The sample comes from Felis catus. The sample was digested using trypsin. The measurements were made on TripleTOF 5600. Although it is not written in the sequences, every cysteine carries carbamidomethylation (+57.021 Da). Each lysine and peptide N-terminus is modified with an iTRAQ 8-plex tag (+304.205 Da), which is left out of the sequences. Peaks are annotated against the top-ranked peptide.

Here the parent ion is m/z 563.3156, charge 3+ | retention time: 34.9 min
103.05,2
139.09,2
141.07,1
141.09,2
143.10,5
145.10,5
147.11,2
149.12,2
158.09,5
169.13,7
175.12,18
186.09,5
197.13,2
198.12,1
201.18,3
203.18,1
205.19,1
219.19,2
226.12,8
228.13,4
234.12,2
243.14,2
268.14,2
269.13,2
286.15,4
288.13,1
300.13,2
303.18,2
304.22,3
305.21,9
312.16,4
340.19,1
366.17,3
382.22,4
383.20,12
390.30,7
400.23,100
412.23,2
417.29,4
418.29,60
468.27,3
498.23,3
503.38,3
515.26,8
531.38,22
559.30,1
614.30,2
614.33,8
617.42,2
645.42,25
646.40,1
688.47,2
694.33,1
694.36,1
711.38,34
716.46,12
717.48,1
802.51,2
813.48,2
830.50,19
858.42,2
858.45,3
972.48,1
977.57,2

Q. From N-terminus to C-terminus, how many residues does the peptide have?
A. Residues: 12.

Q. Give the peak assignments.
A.
m/z 158.09: y1-NH3+
m/z 169.13: internal PV-CO
m/z 175.12: y1+
m/z 186.09: internal NA
m/z 197.13: internal PV
m/z 198.12: internal PQ-CO
m/z 226.12: internal PQ
m/z 228.13: internal IN
m/z 286.15: y2-NH3+
m/z 300.13: internal NAN
m/z 303.18: y2+
m/z 305.21: whole tag
m/z 312.16: internal PVD
m/z 382.22: y3-H2O+
m/z 383.20: y3-NH3+
m/z 390.30: a1+
m/z 400.23: y3+
m/z 418.29: b1+
m/z 498.23: y4-NH3+
m/z 503.38: a2+
m/z 515.26: y4+
m/z 531.38: b2+
m/z 614.33: y5+
m/z 617.42: a3+
m/z 645.42: b3+
m/z 694.36: y6-NH3+
m/z 711.38: y6+
m/z 716.46: b4+
m/z 802.51: a5+
m/z 813.48: b5-NH3+
m/z 830.50: b5+
m/z 858.45: y7+
m/z 972.48: y8+
m/z 977.57: b6+

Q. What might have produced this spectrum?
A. LINANFPVDPQR - almost certain

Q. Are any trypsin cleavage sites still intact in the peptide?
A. No, none.